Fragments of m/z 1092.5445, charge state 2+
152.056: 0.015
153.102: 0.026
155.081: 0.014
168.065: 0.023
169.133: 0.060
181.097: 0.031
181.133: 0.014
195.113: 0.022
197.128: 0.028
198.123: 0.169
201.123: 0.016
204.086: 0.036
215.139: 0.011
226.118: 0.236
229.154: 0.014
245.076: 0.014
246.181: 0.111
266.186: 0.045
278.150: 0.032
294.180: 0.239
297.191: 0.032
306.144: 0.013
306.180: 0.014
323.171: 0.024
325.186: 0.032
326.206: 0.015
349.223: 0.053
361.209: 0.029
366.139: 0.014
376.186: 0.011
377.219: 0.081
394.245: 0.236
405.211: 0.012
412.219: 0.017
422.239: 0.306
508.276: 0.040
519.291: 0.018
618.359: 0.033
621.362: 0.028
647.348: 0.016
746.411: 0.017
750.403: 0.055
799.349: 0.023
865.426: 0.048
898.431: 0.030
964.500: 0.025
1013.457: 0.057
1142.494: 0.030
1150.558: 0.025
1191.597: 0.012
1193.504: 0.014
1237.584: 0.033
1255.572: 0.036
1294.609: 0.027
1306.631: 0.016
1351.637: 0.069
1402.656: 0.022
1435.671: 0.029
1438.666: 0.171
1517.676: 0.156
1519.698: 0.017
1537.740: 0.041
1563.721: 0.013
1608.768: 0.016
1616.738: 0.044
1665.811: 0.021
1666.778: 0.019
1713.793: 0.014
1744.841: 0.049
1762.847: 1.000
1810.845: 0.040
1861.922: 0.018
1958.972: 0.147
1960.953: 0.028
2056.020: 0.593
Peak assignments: y18 (1762.847), y21 (2056.020), b4 (422.239), int(PPV) (294.180), a4 (394.245), b2 (226.118), y14 (1438.666), a2 (198.123), y20 (1958.972), y2 (246.181), y13 (1351.637), int(PV-CO) (169.133), y6 (750.403), y18-H2O (1744.841), y7 (865.426), y15 (1537.740), y4 (508.276), y11 (1237.584), int(VPGA) (325.186), y3 (361.209), int(PV) (197.128), y5 (621.362), y12 (1294.609), y8 (964.500), y10 (1150.558), b3 (323.171), int(PP) (195.113), y17 (1665.811), b5 (519.291), y19 (1861.922), b8 (746.411), int(PGAVS) (412.219), y16 (1608.768), b7 (647.348), int(DE) (245.076), int(PG) (155.081), y2-NH3 (229.154), b17 (1563.721), int(LFD) (376.186)
Top hit: (cam)-APPVPGAVSGGSGEVDELFDVK - fairly confident, 85%
Calculated monoisotopic mass: 2183.0746 Da; Neutral mass: 2183.074 Da; Residues the ladder does not order: G13-E14, V21-K22

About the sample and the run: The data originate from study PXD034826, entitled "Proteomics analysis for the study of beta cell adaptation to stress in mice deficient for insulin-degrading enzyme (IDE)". The sample was sourced from Mus musculus. Experimental condition: strain: NOD; material: pancreatic islets. Protease for the digest: trypsin. MS/MS acquired on timsTOF. Fragment m/z values are singly charged equivalents where a charge could be assigned, and as recorded otherwise.